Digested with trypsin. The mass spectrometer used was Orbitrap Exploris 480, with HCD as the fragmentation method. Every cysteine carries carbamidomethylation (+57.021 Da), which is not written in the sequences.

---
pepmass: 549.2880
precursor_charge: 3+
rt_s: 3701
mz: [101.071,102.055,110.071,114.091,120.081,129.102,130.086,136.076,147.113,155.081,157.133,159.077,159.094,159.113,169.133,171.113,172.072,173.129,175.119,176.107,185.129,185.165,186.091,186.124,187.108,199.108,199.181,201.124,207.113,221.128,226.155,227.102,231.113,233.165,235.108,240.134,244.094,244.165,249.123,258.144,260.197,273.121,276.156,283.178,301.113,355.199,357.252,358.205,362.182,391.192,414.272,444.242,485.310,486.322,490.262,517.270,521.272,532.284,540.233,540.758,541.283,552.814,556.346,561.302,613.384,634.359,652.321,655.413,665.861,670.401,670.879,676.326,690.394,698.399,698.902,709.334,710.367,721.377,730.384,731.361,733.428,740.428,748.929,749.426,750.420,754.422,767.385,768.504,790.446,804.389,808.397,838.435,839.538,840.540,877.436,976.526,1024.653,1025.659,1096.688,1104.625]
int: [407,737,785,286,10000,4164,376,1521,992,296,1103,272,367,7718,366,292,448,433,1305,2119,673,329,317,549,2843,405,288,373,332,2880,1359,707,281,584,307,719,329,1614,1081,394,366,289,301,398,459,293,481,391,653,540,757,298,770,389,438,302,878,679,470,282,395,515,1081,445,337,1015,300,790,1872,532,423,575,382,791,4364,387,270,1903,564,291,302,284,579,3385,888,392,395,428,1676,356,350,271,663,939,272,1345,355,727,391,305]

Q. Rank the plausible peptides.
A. {"SVEPEKWGVIYNPK": "90%"}

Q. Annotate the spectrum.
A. Imm-E (102.055), y1-H2O (129.102), y1-NH3 (130.086), Imm-Y (136.076), y1 (147.113), Imm-W (159.094), a2 (159.113), b2 (187.108), y2-H2O (226.155), y2 (244.165), int PEK (355.199), y3 (358.205), y11+++ (444.242), y4 (521.272), y9++ (552.814), y5 (634.359), y11++ (665.861), y12-H2O++ (721.377), y12++ (730.384), y6 (733.428), y7 (790.446), y8 (976.526), y9 (1104.625)
Apparently also in the isolation window: ALPMGNGTVQDAVTDR/3 at m/z 548.94, with y1 (175.119), b2 (185.129), y3 (391.192), y4 (490.262), y5 (561.302), y6 (676.326), y7 (804.389)